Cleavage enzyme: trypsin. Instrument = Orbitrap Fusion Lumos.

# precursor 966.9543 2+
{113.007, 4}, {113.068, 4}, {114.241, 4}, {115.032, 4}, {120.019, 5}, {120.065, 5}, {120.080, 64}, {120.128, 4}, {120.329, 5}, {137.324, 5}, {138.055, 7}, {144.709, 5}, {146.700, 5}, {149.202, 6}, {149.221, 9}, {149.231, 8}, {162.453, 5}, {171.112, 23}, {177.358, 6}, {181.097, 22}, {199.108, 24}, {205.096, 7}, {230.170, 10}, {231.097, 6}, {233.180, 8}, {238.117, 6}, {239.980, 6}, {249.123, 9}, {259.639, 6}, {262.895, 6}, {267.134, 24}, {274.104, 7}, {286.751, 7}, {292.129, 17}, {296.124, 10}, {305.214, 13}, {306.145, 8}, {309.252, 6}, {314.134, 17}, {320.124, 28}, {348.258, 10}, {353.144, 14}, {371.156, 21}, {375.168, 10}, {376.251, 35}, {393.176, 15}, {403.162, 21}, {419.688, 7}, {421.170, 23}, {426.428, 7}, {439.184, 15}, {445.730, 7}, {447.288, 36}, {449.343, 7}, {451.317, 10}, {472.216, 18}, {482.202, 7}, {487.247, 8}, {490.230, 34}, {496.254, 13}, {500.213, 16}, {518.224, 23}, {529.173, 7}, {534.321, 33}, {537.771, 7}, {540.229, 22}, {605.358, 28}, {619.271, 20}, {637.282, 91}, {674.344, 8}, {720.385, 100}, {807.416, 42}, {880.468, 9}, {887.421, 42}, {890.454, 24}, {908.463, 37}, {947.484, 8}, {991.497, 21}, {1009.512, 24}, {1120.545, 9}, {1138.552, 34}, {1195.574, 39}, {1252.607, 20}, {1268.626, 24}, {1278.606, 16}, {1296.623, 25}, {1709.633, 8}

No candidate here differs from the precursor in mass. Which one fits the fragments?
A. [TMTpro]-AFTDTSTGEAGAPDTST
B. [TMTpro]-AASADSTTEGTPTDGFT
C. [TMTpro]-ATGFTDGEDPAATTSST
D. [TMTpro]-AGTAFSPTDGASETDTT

Answer: B
Counting the matched b and y ions gives 2 for A, 16 for B, 3 for C and 4 for D.

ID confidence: 99%
Fragment ions:
| m/z | ion |
|---|---|
| 120.065 | y(1) |
| 120.080 | imm F |
| 171.112 | int(TP-28) |
| 181.097 | int(TP-18) |
| 199.108 | int(TP) |
| 205.096 | int(GF) |
| 231.097 | int(TE) |
| 249.123 | y(2)-18 |
| 267.134 | y(2) |
| 274.104 | int(SAD) |
| 296.124 | int(PTD-18) |
| 305.214 | intact tag |
| 306.145 | y(3)-18 |
| 314.134 | int(PTD) |
| 320.124 | int(DGF) |
| 348.258 | a(1) |
| 371.156 | int(PTDG) |
| 376.251 | b(1) |
| 421.170 | y(4)-18 |
| 439.184 | y(4) |
| 447.288 | b(2) |
| 518.224 | int(PTDGF) |
| 534.321 | b(3) |
| 540.229 | y(5) |
| 605.358 | b(4) |
| 619.271 | y(6)-18 |
| 637.282 | y(6) |
| 720.385 | b(5) |
| 807.416 | b(6) |
| 880.468 | a(7) |
| 890.454 | b(7)-18 |
| 908.463 | b(7) |
| 991.497 | b(8)-18 |
| 1009.512 | b(8) |
| 1120.545 | b(9)-18 |
| 1138.552 | b(9) |
| 1195.574 | b(10) |
| 1268.626 | a(11) |
| 1278.606 | b(11)-18 |
| 1296.623 | b(11) |